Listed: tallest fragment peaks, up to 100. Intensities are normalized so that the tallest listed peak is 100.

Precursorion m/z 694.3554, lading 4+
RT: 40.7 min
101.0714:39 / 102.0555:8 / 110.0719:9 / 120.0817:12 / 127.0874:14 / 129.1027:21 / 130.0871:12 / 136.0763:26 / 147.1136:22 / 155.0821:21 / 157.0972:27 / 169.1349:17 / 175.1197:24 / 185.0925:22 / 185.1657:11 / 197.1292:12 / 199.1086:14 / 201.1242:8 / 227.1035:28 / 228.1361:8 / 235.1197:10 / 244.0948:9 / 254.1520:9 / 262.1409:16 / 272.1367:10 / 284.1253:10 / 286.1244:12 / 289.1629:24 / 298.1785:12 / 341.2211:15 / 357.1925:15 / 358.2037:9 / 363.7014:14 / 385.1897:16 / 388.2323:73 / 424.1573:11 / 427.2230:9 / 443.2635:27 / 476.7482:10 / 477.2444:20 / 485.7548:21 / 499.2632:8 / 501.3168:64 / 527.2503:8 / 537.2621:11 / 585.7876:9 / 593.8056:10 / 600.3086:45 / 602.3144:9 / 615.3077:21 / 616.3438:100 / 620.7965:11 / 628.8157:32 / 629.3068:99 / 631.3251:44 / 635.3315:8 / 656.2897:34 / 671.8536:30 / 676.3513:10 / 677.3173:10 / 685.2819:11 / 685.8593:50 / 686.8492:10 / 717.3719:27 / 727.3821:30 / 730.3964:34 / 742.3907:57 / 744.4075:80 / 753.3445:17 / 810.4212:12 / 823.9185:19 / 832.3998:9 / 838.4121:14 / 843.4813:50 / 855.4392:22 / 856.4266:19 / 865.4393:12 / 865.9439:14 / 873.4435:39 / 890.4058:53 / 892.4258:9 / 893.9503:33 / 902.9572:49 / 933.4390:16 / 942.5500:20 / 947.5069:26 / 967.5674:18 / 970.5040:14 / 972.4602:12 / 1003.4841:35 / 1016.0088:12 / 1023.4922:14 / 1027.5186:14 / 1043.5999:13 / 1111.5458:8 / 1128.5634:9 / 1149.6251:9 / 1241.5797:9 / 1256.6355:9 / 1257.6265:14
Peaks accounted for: y1 = 175.1197, y2 = 289.1629, y3 = 388.2323, y4 = 501.3168, y5 = 616.3438, y6 = 744.4075, y7 = 873.4435, y8 = 970.5040, y8^2 = 485.7548, y9 = 1027.5186, y10 = 1128.5634, b2 = 185.0925, b3 = 298.1785, b4 = 427.2230, b6 = 656.2897, b7 = 753.3445, b9 = 1023.4922, b11^2 = 629.3068, b12^2 = 685.8593, b13^2 = 742.3907, b14^2 = 823.9185, b16^2 = 902.9572, b16^3 = 602.3144, b18^2 = 1016.0088, y2-NH3 = 272.1367, y6-NH3 = 727.3821, y6-H2O^2 = 363.7014, y7-H2O = 855.4392, y7-NH3 = 856.4266, y8-H2O^2 = 476.7482, y8-NH3^2 = 477.2444, y10-NH3 = 1111.5458, b11-NH3^2 = 620.7965, b15-H2O^2 = 865.4393, b15-NH3^2 = 865.9439, b16-H2O^2 = 893.9503, a2 = 157.0972, int GP-CO = 127.0874, int GP = 155.0821, int PE-CO = 199.1086, int PE = 227.1035, int PH = 235.1197, int EN = 244.0948, int GPE = 284.1253, immonium Q = 101.0714, immonium E = 102.0555, immonium H = 110.0719, immonium Y = 136.0763
Candidates:
  SPLENDPNRPHILYTGPEQDIVNR, probability 0.99
Modified residues: none | Chemical formula: C120H188N36O40 | Share of listed intensity explained: 58% | Bond coverage: 19 of 23 | Protein match: NADH kinase POS5, mitochondrial (POS5, Q06892) | Residues: 117-140 | Taxon: Saccharomyces cerevisiae

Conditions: Sampled organism(s): Saccharomyces cerevisiae. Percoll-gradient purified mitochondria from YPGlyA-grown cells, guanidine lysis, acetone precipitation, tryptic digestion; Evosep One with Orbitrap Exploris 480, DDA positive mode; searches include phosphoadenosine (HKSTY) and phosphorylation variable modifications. Experimental condition: material: mitochondria; genotype: fmp40 deletion; method: Orbitrap Exploris 480, DDA positive mode. Peptides were produced with trypsin as the protease. Precursor fragmentation: HCD.